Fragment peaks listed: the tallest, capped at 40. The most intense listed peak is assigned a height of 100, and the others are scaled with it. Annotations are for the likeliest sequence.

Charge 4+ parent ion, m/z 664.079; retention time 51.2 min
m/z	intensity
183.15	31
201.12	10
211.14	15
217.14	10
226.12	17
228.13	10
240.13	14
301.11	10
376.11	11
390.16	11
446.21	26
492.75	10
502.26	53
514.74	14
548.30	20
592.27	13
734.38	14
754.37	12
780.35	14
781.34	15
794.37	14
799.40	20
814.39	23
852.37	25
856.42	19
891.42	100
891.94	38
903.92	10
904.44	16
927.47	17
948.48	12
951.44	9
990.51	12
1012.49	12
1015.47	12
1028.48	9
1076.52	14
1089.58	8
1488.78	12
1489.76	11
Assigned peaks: 794.37 [y7] | 891.42 [y8 +P] | 446.21 [y8(2+)] | 1028.48 [y9 +H] | 514.74 [y9(2+)] | 903.92 [y15(2+)] | 799.40 [y20(3+)] | 502.26 [b4] | 492.75 [b8(2+)] | 1488.78 [b12] | 1076.52 [b17(2+)] | 240.13 [b2-H2O]
Matches:
1. KEMITMLHYDLLHHPYEPSGNK, probability 0.90
Modifications: none | Chemical formula: C119H181N31O34S2 | Theoretical neutral mass: 2652.2829 Da | Bonds covered: 9 of 21 | Measured neutral mass: 2652.287 Da

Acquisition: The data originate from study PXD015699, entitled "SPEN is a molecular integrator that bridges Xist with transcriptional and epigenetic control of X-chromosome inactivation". This sample is of Mus musculus origin. Recorded for this sample: material: nuclear extract; extract: GFP-trap immunoprecipitate. Protein cleavage by trypsin. Peptides were fragmented with HCD and the spectra were recorded on Q Exactive HF-X.